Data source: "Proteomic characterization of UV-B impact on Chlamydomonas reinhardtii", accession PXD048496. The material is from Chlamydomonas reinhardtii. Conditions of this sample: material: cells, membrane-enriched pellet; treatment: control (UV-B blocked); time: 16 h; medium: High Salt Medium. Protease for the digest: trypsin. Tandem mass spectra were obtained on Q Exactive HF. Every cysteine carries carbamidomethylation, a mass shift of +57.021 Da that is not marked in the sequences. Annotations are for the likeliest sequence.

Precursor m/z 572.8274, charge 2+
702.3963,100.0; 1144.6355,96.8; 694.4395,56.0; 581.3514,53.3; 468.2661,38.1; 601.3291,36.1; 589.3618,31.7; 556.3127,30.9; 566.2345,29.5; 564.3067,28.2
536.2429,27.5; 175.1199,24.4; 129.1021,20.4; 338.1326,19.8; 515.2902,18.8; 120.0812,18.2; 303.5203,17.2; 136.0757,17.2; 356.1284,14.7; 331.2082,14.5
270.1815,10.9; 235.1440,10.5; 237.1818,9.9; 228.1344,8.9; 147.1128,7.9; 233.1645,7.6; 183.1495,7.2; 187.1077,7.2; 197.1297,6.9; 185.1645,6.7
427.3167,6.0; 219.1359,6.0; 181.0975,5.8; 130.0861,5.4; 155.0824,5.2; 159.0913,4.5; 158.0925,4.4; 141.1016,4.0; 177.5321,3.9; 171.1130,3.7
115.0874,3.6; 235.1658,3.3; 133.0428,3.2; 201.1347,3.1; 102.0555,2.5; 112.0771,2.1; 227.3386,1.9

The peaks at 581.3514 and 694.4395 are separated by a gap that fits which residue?
Here the gap is 113.0881, a match for leucine or isoleucine (L/I) with its residue mass of 113.0841.

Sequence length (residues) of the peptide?
A total of 10 residues.

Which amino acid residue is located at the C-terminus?
R = arginine.

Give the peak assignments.
y1 at 175.1199 | y3 at 331.2082 | y4 at 468.2661 | y5 at 581.3514 | y6 at 694.4395 | b3 at 338.1326 | b5 at 564.3067 | y1-NH3 at 158.0925 | a2 at 181.0975 | E immonium at 102.0555

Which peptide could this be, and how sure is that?
[Gln->pyro-Glu]-QPELLLHGVR
Conf.: 99%

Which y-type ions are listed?
y1, y3, y4, y5 and y6.

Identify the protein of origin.
Uncharacterized protein (CHLRE_01g024950v5, A0A2K3E6D4), residues 510 to 519.

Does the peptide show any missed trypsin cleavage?
No site was missed.